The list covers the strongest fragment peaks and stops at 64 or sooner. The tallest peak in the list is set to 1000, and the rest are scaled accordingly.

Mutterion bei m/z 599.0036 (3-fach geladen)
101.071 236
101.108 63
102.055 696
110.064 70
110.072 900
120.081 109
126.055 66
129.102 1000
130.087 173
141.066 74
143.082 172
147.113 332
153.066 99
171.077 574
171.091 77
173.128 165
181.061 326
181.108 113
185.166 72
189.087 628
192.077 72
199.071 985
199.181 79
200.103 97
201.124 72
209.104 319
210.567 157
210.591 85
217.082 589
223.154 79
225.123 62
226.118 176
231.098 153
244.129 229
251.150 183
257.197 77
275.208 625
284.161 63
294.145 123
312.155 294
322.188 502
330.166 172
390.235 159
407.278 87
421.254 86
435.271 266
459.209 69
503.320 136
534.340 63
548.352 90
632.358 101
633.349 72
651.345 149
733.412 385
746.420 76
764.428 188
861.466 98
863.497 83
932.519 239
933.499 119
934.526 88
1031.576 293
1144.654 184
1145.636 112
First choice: (+42.01)-SSLLAHLVAQTELDKK
Confidence in the match: 90%
Modifications: acetylation on the N-terminus
Mass error: +0.1 ppm
Backbone bonds with an ion: 12 of 15
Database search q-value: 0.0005
Protein match: DNA-binding protein (PHG287, Q7WX55)
Residues the ladder does not order: S1-S2, L4-H6
Ions assigned:
101.07 immonium Q
101.11 immonium K
102.06 a1
110.07 immonium H
129.10 y1-H2O
130.09 y1-NH3
147.11 y1
173.13 int(SL-CO)
181.11 int(AH-CO)
189.09 a2
199.07 b2-H2O
200.10 int(AQ)
201.12 int(SL)
209.10 int(AH)
217.08 b2
223.15 int(HL-CO)
231.10 int(TE)
244.13 int(DK)
251.15 int(HL)
257.20 y2-H2O
275.21 y2
312.16 b3-H2O
322.19 int(LAH)
330.17 b3
390.24 y3
421.25 int(AHLV)
435.27 int(LLAH)
459.21 int(TELD)
503.32 y4
632.36 y5
651.35 b6
733.41 y6
746.42 b7-H2O
764.43 b7
861.47 y7
863.50 b8
934.53 b9
1031.58 y9
1144.65 y10
1145.64 b11-H2O

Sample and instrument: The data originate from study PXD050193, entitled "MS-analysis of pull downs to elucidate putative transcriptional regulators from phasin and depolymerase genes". Sample source (organism): Cupriavidus necator H16. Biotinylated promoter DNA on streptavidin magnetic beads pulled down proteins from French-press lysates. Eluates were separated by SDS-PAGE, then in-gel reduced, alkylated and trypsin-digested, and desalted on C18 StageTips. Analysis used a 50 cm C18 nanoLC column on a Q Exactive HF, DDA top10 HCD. Sample conditions: strain: Re2058/pCB113 (derived from H16); material: promoter pull-down eluate from crude protein extract; medium: mineral salts medium with canola oil and urea; treatment: promoter DNA pull-down. Peptides were generated by digestion with trypsin. The instrument in this experiment was Q Exactive HF. These are deconvoluted peaks, so an ion of higher charge, the precursor included, can appear at its 1+ m/z.